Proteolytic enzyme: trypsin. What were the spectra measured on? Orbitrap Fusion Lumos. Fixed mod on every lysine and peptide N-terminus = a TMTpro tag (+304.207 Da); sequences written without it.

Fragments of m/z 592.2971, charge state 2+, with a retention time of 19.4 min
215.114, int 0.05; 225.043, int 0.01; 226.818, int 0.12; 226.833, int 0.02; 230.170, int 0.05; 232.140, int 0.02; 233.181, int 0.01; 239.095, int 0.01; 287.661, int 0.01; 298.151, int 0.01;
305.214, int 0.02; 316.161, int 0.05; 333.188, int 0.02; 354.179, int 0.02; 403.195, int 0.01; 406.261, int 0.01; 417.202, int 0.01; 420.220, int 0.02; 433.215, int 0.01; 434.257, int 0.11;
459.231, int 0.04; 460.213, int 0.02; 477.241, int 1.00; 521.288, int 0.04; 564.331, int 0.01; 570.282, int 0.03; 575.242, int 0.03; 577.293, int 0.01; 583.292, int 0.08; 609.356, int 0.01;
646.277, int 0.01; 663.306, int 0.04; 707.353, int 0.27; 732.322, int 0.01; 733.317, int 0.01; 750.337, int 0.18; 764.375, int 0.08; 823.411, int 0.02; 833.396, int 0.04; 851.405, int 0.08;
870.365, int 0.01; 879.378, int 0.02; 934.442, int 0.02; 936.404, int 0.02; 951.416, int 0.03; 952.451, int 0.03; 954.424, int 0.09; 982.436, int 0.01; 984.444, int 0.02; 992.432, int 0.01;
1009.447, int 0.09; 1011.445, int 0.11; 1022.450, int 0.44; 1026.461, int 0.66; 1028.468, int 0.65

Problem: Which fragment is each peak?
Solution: 477.241 [y5] | 707.353 [b4] | 750.337 [y8] | 434.257 [b1] | 851.405 [b6] | 764.375 [b5] | 583.292 [parent-H2O 2+] | 316.161 [y3-NH3] | 215.114 [y2-NH3] | 521.288 [b2] | 833.396 [b6-H2O] | 459.231 [y5-H2O] | 663.306 [y7] | 952.451 [b7] | 575.242 [y6-NH3] | 232.140 [y2] | 823.411 [a6] | 460.213 [y5-NH3] | 420.220 [y4] | 934.442 [b7-H2O] | 305.214 [cleaved tag] | 333.188 [y3] | 733.317 [y8-NH3] | 406.261 [a1] | 564.331 [a3] | 646.277 [y7-NH3] | 403.195 [y4-NH3] | 732.322 [y8-H2O]

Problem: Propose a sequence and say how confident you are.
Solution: ESADGSTGR
Confidence in the match: 99%

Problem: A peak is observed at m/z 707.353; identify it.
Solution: The m/z 707.353 peak is b4, meaning the first 4 residues (ESAD), charge 1+.

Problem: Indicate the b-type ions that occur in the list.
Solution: b1, b2, b4, b5, b6 and b7.